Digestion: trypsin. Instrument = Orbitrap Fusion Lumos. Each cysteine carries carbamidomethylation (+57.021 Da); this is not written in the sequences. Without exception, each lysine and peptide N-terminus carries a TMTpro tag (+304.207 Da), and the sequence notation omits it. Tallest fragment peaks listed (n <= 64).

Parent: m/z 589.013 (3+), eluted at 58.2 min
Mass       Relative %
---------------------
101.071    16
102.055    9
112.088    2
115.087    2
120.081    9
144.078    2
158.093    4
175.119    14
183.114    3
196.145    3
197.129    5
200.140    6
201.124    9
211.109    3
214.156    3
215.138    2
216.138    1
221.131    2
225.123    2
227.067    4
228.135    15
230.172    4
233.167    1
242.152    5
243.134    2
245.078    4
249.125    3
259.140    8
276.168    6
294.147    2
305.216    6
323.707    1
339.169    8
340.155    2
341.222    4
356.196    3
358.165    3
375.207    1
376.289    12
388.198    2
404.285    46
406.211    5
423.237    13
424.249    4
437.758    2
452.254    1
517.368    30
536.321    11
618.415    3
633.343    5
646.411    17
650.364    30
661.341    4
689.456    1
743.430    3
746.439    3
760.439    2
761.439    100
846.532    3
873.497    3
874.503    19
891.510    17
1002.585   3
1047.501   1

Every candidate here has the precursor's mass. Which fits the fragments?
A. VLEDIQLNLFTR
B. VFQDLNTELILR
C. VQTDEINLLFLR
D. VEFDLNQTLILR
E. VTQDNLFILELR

(A)

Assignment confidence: high, 99%
Assignments:
101.071 → imm. Q
102.055 → imm. E
112.088 → imm. R-NH3
120.081 → imm. F
158.093 → y1-NH3
175.119 → y1
200.140 → int(LN-CO)
214.156 → int(IQ-CO)
215.138 → int(LE-CO)
221.131 → int(FT-CO)
225.123 → int(LE-H2O)
227.067 → int(ED-H2O)
228.135 → int(LN)
242.152 → int(IQ)
243.134 → int(LE)
245.078 → int(ED)
249.125 → int(FT)
259.140 → y2-NH3
276.168 → y2
305.216 → whole tag
341.222 → int(LNL)
356.196 → int(QLN)
358.165 → int(LED)
376.289 → a1
404.285 → b1
406.211 → y3-NH3
423.237 → y3
517.368 → b2
536.321 → y4
618.415 → a3
633.343 → y5-NH3
646.411 → b3
650.364 → y5
743.430 → b4-H2O
761.439 → b4
873.497 → y7-H2O
891.510 → y7
1002.585 → b6